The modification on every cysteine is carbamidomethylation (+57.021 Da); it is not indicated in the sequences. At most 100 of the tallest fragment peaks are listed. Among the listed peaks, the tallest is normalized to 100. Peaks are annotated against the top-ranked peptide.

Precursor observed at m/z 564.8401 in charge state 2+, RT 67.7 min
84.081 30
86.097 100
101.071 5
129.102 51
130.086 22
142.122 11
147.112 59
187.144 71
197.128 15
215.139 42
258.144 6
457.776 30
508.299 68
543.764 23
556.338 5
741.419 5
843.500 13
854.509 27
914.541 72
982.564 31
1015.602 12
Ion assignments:
84.081 → imm(K-NH3)
86.097 → imm(L/I)
101.071 → imm(Q)
129.102 → y1-H2O
130.086 → y1-NH3
147.112 → y1
187.144 → a2
197.128 → b2-H2O
215.139 → b2
258.144 → y2-NH3
457.776 → y8++
508.299 → y9++
741.419 → b7
843.500 → y7
854.509 → b8
914.541 → y8
982.564 → b9
1015.602 → y9
Best hit: LTAGLREIQK
Estimated confidence: 0.99
PTMs: none | Precursor mass error: -0.5 ppm | Cleavages seen: 6 of 9 | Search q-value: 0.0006 | Protein: 5-aminovalerate aminotransferase DavT (davT, Q88RB9) | Species: Pseudomonas putida | Neutral mass: 1127.666 Da | Order not fixed by the main ion series: G4-E7

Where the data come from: Derived from Pseudomonas putida KT2440. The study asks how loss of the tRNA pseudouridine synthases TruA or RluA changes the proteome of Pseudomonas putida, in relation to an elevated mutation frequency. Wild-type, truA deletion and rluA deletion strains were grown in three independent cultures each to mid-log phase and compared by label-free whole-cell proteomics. Sample details: strain: PaW85 (KT2440 isogenic); material: whole cells; genotype: truA deletion; medium: M9 glucose + casamino acids; time: mid-log phase. Digested with trypsin. Spectra were acquired on LTQ Orbitrap XL.